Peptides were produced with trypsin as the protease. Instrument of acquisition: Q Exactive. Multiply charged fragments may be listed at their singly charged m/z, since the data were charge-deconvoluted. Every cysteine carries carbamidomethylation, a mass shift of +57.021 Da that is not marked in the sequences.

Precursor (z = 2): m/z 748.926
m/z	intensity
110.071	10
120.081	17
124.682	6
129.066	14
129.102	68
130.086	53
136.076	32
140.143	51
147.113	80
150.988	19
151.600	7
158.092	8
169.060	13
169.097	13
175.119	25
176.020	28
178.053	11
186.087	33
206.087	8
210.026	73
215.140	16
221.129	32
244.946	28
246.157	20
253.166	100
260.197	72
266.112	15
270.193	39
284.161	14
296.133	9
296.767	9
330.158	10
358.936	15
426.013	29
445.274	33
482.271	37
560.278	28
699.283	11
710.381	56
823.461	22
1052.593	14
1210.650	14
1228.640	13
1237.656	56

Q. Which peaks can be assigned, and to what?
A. 147.113: y1 +K | 260.197: y2 +I | 445.274: y4 +GQ | 270.193: b2 +LR | 482.271: b4 +PD | 710.381: b6 +ID | 823.461: b7 +L | 1237.656: b11 | 129.102: y1-18 | 130.086: y1-17 | 1210.650: y11-17 | 253.166: b2-17 | 158.092: QG-28 internal | 186.087: QG internal | 215.140: LT internal

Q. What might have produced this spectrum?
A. LRPDIDLTQGQIK
Posterior probability: 99%

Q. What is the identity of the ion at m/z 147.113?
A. The ion observed at m/z 147.113 is y1. It represents the last residue (K), charge 1+.

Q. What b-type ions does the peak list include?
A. b2, b4, b6, b7 and b11.